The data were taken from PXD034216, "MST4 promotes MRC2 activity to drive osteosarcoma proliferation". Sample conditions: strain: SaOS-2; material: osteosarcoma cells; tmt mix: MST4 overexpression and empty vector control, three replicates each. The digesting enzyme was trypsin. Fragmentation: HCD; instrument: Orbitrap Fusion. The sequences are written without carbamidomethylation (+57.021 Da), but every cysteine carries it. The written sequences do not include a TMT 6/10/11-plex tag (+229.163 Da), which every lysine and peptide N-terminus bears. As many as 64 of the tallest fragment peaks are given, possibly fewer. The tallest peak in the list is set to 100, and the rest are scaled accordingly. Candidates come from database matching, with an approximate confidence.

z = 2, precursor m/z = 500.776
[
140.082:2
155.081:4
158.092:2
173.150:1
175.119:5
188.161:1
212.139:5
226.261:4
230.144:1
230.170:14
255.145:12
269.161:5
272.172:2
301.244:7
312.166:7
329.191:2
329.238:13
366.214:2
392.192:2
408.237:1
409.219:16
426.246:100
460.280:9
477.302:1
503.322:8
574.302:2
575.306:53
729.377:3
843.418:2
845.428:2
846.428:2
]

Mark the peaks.
155.081 internal PG, 158.092 y(1)-NH3+, 175.119 y(1)+, 230.170 whole tag, 255.145 y(2)-NH3+, 272.172 y(2)+, 312.166 y(3)-NH3+, 329.191 y(3)+, 408.237 y(4)-H2O+, 409.219 y(4)-NH3+, 426.246 y(4)+, 575.306 b(3)+, 729.377 b(5)+

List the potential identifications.
DVMPGPR (90%)

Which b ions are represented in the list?
b3 and b5.

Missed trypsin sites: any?
Zero missed sites.

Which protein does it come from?
Adhesion G protein-coupled receptor E5 (ADGRE5, P48960), residues 484 to 490.

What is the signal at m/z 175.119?
m/z 175.119, ion y(1)+, the last residue (R), charge 1+.